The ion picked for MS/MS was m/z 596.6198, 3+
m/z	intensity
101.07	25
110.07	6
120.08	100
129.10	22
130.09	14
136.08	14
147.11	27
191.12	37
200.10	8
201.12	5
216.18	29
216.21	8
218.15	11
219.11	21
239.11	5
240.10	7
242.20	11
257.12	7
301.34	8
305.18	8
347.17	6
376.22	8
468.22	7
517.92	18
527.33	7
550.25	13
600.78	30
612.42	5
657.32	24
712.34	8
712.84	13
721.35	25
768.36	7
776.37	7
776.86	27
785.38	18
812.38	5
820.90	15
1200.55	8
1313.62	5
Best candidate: FAQQITGMRFCEASAK
Probability correct: 0.90
Other possibilities: none found
Modifications: none | Backbone bonds with an ion: 10 of 15 | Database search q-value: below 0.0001 | Source protein: Ras-related protein Rab-12 (Rab12, P35283) | Position in protein: 172-187 | Observed mass: 1786.838 Da | Order not shown by the fragments: G7-E12
Peak annotations:
* 101.07 = imm(Q)
* 120.08 = imm(F)
* 129.10 = y1-H2O
* 130.09 = y1-NH3
* 147.11 = y1
* 191.12 = a2
* 200.10 = AQ internal
* 201.12 = y2-NH3
* 218.15 = y2
* 219.11 = b2
* 257.12 = QQ internal
* 305.18 = y3
* 347.17 = b3
* 376.22 = y4
* 550.25 = y10 2+
* 600.78 = y11 2+
* 657.32 = y12 2+
* 712.34 = y13-H2O 2+
* 712.84 = y13-H2O 2+ isotope
* 721.35 = y13 2+
* 785.38 = y14 2+
* 812.38 = b15-H2O 2+
* 820.90 = y15 2+
* 1200.55 = y11

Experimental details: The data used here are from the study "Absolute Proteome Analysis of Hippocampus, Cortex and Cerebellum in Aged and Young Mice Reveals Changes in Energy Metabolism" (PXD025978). Sample from Mus musculus. Experimental condition: strain: C57BL/10J; extract: SDS lysate, MED FASP LysC and trypsin digest. Proteins were cut into peptides with trypsin. MS instrument: Q Exactive HF | fragmentation: HCD.